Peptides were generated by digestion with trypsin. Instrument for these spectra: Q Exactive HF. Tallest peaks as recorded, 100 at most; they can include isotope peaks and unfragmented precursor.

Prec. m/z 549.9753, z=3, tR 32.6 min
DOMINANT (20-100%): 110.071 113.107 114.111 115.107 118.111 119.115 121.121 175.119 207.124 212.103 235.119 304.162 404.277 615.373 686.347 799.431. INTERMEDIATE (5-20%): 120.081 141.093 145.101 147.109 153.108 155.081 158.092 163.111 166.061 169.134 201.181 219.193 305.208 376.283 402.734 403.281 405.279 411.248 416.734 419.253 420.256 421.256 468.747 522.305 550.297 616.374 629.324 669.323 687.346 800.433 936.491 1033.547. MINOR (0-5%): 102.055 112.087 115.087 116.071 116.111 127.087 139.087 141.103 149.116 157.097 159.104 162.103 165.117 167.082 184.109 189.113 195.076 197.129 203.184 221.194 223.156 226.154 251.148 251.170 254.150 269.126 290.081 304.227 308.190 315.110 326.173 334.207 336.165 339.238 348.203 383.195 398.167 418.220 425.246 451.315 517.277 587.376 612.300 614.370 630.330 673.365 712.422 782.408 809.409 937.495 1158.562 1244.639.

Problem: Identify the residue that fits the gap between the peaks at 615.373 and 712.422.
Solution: The residue mass of proline (P) is 97.053, which matches the gap of 97.049.

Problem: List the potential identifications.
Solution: [iTRAQ8plex]-VPNPHLGPVEER (0.99)

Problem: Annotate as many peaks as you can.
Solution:
y1 +R: 175.12
y2 +E: 304.16
y5 +PVE: 629.32
y6 +G: 686.35
y7 +L: 799.43
y8 +H: 936.49
y8^2: 468.75
y9 +P: 1033.55
y9^2: 517.28
y11 +PN: 1244.64
b1 +[iTRAQ8plex]-V: 404.28
b3 +PN: 615.37
b4 +P: 712.42
b5^2 +H: 425.25
y1-17: 158.09
y5-17: 612.30
y6-17: 669.32
y7-17: 782.41
b5-17^2: 416.73
a1: 376.28
a3: 587.38
internal-GP-28: 127.09
internal-GP: 155.08
internal-PV-28: 169.13
internal-PN-28: 184.11
internal-PV: 197.13
internal-PH-28: 207.12
internal-PN: 212.10
internal-HL-28: 223.16
internal-PH: 235.12
internal-HL: 251.15
internal-GPV: 254.15
internal-PVE: 326.17
internal-PHL: 348.20
internal-GPVE: 383.20
E immonium: 102.06
H immonium: 110.07
R-17 immonium: 112.09
reporter ion: 113.11
reporter ion: 114.11
reporter ion: 115.11
reporter ion: 116.11
reporter ion: 118.11
reporter ion: 119.12
reporter ion: 121.12
b1 iso1: 405.28
b3 iso1: 616.37
y5 iso1: 630.33
y6 iso1: 687.35
y7 iso1: 800.43
y8 iso1: 937.50

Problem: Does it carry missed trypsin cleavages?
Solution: None.

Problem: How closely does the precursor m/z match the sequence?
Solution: The m/z should be 549.9755 in theory, so the error is -0.4 ppm.

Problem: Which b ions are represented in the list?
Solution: b1, b3, b4 and b5.